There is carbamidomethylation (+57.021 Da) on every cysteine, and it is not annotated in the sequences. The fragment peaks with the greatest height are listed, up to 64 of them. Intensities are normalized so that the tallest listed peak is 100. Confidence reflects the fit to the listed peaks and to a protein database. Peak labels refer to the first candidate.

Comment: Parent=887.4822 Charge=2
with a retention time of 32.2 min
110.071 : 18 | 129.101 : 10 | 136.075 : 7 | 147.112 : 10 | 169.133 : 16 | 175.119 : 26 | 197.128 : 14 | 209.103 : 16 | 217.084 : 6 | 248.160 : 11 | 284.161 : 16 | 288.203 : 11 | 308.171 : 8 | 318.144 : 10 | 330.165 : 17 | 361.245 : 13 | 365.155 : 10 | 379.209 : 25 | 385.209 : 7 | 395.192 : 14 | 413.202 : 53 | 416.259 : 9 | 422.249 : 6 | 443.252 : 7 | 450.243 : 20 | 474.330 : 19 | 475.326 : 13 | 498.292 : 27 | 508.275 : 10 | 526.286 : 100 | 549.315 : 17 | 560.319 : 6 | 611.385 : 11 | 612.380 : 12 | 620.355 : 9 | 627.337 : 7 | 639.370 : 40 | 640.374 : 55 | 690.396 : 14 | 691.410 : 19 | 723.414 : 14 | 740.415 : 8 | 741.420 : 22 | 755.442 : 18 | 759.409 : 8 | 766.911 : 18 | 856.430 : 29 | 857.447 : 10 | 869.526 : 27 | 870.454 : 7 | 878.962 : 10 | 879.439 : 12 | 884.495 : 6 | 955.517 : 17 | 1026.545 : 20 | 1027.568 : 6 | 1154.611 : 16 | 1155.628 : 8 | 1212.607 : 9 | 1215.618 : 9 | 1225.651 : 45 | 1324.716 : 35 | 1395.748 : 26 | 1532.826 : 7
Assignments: y(6)-18 (640.374), y(12) (1225.651), y(13) (1324.716), y(14) (1395.748), y(1) (175.119), b(3) (379.209), y(10) (1026.545), b(4) (450.243), y(7) (755.442), Imm-H (110.071), y(15)^2 (766.911), b(5) (549.315), y(9) (955.517), y(11) (1154.611), y(2) (288.203), prec-17^2 (878.962), b(6) (620.355), y(4) (416.259), HAV internal (308.171), y(15) (1532.826), a(4) (422.249), y(8) (884.495)
Rank 1: LQHAVAQAAEPLEGALR
Est. probability: 0.99
Alternative assignments: none in contention
Modified residues: none
Molecular formula: C77H128N24O24
Theoretical neutral mass: 1772.9533 Da
Precursor error: -2.0 ppm
Share of listed intensity explained: 38%
Source protein: Cysteine--tRNA ligase, cytoplasmic (CARS1, A0AAF6DLF4)
Position in protein: 239-255
Organism: Bos taurus
Neutral mass: 1772.950 Da
Residues whose order the peaks leave open: L1-Q2, P11-E13, G14-A15

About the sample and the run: The specimen is from Bos taurus. Conditions of this sample: strain: Holstein; material: rumen epithelium. Protein cleavage by trypsin. Instrument = Q Exactive HF; fragmentation = HCD.